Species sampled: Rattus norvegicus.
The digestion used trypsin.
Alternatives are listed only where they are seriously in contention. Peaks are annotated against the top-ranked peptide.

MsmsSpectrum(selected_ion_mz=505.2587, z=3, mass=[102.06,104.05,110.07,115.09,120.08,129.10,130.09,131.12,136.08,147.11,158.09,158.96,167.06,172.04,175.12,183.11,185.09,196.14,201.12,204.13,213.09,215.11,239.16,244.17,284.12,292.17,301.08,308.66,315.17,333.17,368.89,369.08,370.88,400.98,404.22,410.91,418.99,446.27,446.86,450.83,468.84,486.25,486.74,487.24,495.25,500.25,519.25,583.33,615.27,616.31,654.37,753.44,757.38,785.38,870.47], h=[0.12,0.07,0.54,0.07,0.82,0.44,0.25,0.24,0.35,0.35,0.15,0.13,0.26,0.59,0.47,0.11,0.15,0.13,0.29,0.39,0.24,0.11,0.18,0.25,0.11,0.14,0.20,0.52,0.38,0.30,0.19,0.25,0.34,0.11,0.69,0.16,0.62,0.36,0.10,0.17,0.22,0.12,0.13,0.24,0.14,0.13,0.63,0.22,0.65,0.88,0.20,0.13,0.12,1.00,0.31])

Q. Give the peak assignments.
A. b7 at 785.38; y6 at 616.31; y4 at 404.22; b5 at 615.27; y5 at 519.25; y6^2 at 308.66; y1 at 175.12; y1-17 at 158.09; b4 at 500.25; immonium E at 102.06; parent^2 at 757.38; y2-17 at 215.11; PDA internal at 284.12

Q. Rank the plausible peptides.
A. DREVDIGIPDATGR
Assignment confidence: confident

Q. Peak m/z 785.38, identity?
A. m/z 785.38 is identified as b7, representing the first 7 residues (DREVDIG), charge 1+.